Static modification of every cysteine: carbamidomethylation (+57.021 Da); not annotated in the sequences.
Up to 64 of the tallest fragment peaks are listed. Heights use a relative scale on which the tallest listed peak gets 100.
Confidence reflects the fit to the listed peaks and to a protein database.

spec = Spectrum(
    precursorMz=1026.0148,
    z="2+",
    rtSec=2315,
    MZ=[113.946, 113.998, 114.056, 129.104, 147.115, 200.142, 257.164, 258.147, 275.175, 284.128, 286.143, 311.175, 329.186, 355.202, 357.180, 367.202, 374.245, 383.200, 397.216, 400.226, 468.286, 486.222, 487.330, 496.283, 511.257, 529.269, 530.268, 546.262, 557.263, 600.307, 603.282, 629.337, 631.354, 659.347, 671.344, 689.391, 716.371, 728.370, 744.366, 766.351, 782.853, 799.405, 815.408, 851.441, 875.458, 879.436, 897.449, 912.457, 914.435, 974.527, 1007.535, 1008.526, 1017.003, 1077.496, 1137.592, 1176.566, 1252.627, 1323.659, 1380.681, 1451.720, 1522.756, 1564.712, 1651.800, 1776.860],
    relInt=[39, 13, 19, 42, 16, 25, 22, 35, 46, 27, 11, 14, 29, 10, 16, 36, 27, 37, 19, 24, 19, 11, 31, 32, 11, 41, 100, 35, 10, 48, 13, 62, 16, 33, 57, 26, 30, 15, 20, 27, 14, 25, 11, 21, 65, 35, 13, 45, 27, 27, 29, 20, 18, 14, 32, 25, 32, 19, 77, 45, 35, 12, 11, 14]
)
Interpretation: AKEAEAAGADYVGESDLVQK
Conf.: 99%
Monoisotopic mass: 2049.9855 Da | Explained intensity: 57% | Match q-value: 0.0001 | Precursor neutral mass: 2050.015 Da
Peak annotations: y13 (1380.681), y8 (875.458), b7 (671.344), b6 (600.307), y2 (275.175), y14 (1451.720), y1-H2O (129.104), b5 (529.269), b4-NH3 (383.200), y2-NH3 (258.147), y15 (1522.756), y11 (1252.627), y10 (1137.592), y4 (487.330), b3 (329.186), b10 (914.435), y3 (374.245), y9 (974.527), y6 (689.391), b12 (1176.566), b2 (200.142), b9 (799.405), b4 (400.226), y2-H2O (257.164), y12 (1323.659), precursor-H2O^2 (1017.003), y1 (147.115), b8 (728.370), b3-H2O (311.175), b16^2 (782.853), b18 (1776.860), b11 (1077.496), b5-H2O (511.257), VGE internal (286.143), y16 (1651.800)

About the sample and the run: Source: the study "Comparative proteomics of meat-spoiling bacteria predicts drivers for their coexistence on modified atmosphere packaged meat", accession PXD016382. Experimental condition: material: bacterial cells; medium: meat simulation medium; time: exponential growth phase. The digest was prepared with trypsin. The mass spectrometer used was Q Exactive HF-X, with HCD as the fragmentation method.